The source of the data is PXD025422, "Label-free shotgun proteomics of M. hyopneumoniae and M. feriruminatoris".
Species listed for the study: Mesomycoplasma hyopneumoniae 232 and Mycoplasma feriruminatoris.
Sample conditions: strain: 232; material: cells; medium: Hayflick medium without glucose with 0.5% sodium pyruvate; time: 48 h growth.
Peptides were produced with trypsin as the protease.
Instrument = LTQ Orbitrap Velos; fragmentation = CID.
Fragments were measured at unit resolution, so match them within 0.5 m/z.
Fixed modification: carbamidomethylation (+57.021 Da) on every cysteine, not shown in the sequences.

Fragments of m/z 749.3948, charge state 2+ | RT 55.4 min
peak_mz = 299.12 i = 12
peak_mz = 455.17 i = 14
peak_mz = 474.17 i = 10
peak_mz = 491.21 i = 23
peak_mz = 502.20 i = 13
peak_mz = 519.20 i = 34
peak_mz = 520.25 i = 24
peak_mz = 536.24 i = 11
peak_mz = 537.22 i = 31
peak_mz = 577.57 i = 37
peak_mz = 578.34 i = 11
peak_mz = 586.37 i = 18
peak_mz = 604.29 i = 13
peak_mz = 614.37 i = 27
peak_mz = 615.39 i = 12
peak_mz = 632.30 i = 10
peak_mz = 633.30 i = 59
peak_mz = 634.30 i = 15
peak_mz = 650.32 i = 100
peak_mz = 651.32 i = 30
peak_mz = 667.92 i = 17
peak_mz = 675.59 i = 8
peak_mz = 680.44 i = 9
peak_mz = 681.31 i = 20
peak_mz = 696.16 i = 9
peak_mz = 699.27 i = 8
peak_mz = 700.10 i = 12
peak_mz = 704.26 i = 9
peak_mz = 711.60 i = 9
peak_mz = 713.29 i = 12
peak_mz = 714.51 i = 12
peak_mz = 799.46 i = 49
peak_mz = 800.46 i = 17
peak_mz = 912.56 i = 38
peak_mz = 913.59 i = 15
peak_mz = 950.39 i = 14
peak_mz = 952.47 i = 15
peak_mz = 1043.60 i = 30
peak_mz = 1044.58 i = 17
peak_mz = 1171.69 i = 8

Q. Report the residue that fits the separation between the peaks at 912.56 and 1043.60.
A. Gap 131.04: methionine (M), residue mass 131.04.

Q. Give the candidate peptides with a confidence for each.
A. YYQMLANPEIKK
Match confidence: 99%

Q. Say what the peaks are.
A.
mz,ion
299.12,a2
455.17,b3
577.57,y10-H2O²⁺
586.37,b4 or y10²⁺
614.37,y5
615.39,y5 isotope
681.31,b5-H2O
699.27,b5
799.46,y7
800.46,y7 isotope
912.56,y8
913.59,y8 isotope
1043.60,y9
1044.58,y9 isotope
1171.69,y10

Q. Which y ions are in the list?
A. y5, y7, y8, y9 and y10.